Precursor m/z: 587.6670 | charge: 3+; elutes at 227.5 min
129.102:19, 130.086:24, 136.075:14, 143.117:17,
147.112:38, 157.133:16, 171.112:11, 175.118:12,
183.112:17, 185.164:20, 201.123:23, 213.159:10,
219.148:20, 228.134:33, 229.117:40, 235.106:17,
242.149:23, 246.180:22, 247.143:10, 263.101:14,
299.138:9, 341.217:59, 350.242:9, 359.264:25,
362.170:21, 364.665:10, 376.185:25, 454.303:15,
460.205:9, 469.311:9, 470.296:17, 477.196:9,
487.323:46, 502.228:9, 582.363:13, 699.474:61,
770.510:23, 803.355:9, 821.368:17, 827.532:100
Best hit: IDFVDSSGLGALVQLVK (confidence 99%)
PTMs: none
Elemental formula: C80H133N19O25
Precursor mass error: +4.1 ppm
Explained intensity: 88%
Bond coverage: 10 of 16
Precursor neutral mass: 1759.979 Da
Ion assignments: y1-H2O at 129.102, y1-NH3 at 130.086, internal GL-CO at 143.117, y1 at 147.112, internal GL at 171.112, internal LV-CO at 185.164, a2 at 201.123, internal LV at 213.159, internal FV-CO at 219.148, internal VQ at 228.134, b2 at 229.117, internal DF-CO at 235.106, internal QL at 242.149, y2 at 246.180, internal FV at 247.143, internal DF at 263.101, internal LVQ at 341.217, y6++ at 350.242, y3 at 359.264, internal DFV at 362.170, b3 at 376.185, internal LVQL at 454.303, y4-H2O at 469.311, y4-NH3 at 470.296, internal DFVD at 477.196, y4 at 487.323, y6 at 699.474, y7 at 770.510, b8-H2O at 803.355, b8 at 821.368, y8 at 827.532

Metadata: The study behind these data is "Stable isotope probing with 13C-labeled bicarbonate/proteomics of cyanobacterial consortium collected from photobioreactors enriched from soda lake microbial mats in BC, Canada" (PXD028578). Cell pellets lysed in SDT buffer with bead beating and heating; FASP tryptic digestion; nanoLC on 50 cm PepMap C18 column, 260 min gradient, Q Exactive Plus Orbitrap; 13C/12C of peptides by Calis-p. Sample conditions: organism: cyanobacterial consortium (Candidatus Phormidium alkaliphilum with heterotrophic bacteria); material: cell pellet; treatment: 13C-bicarbonate (2% 13C); setting: stirred photobioreactor, 16:8 h light:dark. Digestion enzyme: trypsin. The fragmentation method was HCD.